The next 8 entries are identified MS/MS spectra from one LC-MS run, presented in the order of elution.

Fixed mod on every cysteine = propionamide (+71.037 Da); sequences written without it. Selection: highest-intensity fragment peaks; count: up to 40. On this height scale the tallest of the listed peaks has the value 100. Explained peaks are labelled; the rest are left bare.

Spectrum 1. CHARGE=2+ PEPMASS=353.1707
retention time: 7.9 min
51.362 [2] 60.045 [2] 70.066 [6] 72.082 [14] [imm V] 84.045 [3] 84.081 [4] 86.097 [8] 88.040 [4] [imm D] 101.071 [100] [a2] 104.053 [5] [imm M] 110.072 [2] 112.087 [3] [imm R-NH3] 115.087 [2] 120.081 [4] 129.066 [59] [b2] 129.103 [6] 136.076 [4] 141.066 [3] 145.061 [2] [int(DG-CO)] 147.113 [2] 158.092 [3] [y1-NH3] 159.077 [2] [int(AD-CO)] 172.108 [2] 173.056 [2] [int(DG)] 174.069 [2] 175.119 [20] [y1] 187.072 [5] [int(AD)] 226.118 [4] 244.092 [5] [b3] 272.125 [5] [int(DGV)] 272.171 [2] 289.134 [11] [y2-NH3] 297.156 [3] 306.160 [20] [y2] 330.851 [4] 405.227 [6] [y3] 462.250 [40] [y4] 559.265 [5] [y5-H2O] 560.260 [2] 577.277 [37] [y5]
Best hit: GADGVMR [firm]
PTMs: none; Theoretical neutral mass: 704.3276 Da; Mass error: -1.0 ppm; Explained intensity: 84%; Measured neutral mass: 704.327 Da; Stretches of unproven order: G1-A2

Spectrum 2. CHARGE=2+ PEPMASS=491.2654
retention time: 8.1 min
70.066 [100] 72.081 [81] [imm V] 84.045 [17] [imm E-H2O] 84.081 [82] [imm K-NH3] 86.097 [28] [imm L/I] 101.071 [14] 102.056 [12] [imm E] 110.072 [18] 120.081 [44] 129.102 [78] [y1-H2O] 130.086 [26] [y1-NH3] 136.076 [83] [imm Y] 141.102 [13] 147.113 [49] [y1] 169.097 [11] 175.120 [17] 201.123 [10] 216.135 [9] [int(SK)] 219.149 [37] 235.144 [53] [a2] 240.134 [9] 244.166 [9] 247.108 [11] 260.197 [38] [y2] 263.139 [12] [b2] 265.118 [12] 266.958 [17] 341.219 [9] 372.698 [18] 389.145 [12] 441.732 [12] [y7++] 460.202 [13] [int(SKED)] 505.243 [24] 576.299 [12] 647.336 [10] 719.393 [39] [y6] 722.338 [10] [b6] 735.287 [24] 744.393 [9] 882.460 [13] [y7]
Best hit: VYSKEDLK [firm]
PTMs: none; Theoretical neutral mass: 980.5179 Da; Mass error: -1.6 ppm; Explained intensity: 60%; Measured neutral mass: 980.516 Da; Stretches of unproven order: S3-D6

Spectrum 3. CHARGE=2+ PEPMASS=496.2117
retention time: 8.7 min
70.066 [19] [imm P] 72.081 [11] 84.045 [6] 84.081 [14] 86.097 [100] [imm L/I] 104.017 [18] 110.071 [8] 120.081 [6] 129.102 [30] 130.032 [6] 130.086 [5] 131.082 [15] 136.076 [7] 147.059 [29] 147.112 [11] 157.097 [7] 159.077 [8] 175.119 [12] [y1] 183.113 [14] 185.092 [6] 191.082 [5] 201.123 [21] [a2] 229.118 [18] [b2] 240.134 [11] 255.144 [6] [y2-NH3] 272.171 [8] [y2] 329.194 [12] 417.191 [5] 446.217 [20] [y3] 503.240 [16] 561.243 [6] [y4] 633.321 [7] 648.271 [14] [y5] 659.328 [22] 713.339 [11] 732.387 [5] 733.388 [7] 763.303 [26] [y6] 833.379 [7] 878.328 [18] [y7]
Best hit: LDDSDCPR [firm]
PTMs: only the fixed ones; Theoretical neutral mass: 990.4077 Da; Mass error: +1.2 ppm; Explained intensity: 46%; Measured neutral mass: 990.409 Da; Stretches of unproven order: none

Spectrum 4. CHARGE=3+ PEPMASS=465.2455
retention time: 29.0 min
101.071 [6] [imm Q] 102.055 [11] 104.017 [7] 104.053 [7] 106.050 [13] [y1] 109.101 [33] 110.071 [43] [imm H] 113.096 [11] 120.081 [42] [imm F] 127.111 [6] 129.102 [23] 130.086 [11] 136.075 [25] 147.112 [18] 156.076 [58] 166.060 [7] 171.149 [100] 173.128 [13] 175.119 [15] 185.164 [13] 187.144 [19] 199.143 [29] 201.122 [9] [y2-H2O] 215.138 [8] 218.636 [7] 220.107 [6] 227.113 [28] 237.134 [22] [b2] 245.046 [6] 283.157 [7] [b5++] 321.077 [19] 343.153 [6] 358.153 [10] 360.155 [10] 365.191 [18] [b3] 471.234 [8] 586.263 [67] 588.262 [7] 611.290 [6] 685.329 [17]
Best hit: VHQVTPQTHFIS [good]
PTMs: none; Theoretical neutral mass: 1392.7150 Da; Mass error: -0.2 ppm; Explained intensity: 21%; Measured neutral mass: 1392.715 Da; Stretches of unproven order: V1-H2, V4-T5, P6-I11

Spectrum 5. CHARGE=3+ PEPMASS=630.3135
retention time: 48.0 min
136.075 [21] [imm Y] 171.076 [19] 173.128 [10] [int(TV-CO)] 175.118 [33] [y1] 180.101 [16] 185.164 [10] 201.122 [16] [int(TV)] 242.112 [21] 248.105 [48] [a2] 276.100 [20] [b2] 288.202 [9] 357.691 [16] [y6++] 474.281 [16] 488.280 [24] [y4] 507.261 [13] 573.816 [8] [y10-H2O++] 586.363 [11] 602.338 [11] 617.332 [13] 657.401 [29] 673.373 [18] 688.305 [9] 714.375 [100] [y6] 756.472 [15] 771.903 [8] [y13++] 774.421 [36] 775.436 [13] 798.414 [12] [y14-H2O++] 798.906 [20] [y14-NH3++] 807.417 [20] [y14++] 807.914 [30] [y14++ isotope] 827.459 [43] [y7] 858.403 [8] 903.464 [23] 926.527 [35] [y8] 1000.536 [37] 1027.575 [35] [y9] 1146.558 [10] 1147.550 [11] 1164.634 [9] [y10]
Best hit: TCAYTNHTVLPEALER [firm]
PTMs: only the fixed ones; Theoretical neutral mass: 1887.9149 Da; Mass error: +2.0 ppm; Explained intensity: 60%; Measured neutral mass: 1887.919 Da; Stretches of unproven order: T1-C2, Y4-N6, P11-E12, A13-E15
Likely co-fragmented peptide: LM[+15.9949]DEVAGIVAAR, charge 2, m/z 630.83; its peaks: 586.363 y6; 657.401 y7; 756.472 y8; 1000.536 y10

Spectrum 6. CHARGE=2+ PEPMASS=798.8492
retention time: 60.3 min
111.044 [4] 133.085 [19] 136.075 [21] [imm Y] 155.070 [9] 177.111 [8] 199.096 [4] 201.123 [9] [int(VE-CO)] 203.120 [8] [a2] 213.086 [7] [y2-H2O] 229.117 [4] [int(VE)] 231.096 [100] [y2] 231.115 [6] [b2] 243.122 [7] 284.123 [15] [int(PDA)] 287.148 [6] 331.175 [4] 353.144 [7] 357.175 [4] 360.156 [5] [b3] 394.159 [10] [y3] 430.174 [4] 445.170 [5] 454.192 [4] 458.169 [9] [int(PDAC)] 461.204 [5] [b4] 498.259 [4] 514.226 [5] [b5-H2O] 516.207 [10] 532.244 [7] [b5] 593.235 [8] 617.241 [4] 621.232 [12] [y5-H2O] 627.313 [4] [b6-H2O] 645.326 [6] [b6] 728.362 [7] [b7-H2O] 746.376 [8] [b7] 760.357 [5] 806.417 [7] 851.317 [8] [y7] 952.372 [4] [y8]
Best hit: MVETALTPDACYPD [firm]
PTMs: only the fixed ones; Theoretical neutral mass: 1595.6847 Da; Mass error: -0.6 ppm; Explained intensity: 68%; Measured neutral mass: 1595.684 Da; Stretches of unproven order: M1-V2, P8-C11, P13-D14

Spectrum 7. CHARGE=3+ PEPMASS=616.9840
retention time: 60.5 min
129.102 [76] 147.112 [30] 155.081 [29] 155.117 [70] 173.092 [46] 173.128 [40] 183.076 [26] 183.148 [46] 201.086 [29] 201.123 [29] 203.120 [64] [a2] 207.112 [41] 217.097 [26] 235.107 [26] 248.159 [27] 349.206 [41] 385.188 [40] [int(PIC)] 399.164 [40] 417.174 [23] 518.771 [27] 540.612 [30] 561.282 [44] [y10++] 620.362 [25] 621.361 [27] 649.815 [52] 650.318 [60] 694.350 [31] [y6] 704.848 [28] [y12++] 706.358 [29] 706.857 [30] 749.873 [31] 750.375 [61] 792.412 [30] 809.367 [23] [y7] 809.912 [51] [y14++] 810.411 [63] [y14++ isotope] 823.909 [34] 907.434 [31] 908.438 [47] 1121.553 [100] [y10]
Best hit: VMPICLPSKDYAEVGR [good]
PTMs: only the fixed ones; Theoretical neutral mass: 1847.9274 Da; Mass error: +1.5 ppm; Explained intensity: 28%; Measured neutral mass: 1847.930 Da; Stretches of unproven order: V1-M2, P3-I4, C5-L6, P7-K9, Y11-R16
Likely co-fragmented peptide: EAFSLFDKDGDGTITTK, charge 3, m/z 615.64; its peaks: 147.112 y1; 201.086 b2; 248.159 y2; 349.206 y3; 620.362 y6; 792.412 y8; 907.434 y9

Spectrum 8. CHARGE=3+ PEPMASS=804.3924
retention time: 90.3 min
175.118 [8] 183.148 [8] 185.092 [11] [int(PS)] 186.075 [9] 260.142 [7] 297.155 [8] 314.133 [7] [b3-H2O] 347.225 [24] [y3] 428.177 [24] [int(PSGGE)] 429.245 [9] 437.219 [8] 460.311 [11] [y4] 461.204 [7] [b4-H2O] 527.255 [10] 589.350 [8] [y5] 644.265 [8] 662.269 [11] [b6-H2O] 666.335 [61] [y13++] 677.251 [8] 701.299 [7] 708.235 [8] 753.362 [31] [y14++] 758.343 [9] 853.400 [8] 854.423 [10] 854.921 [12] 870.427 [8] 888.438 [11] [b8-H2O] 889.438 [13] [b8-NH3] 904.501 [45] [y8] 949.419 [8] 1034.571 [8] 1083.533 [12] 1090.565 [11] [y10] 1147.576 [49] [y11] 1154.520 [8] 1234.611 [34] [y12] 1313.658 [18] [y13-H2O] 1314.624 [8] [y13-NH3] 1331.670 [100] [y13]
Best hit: ETTFNSLLCPSGGEVSEELSLK [good]
PTMs: only the fixed ones; Theoretical neutral mass: 2410.1574 Da; Mass error: -0.8 ppm; Explained intensity: 73%; Measured neutral mass: 2410.155 Da; Stretches of unproven order: E1-L8, G13-E14, V15-E17, S20-K22

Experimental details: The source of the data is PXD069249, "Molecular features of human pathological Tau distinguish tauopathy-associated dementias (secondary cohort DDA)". Sample from Homo sapiens. Proteins were digested with trypsin. Precursors were fragmented using HCD; instrument: Q Exactive HF.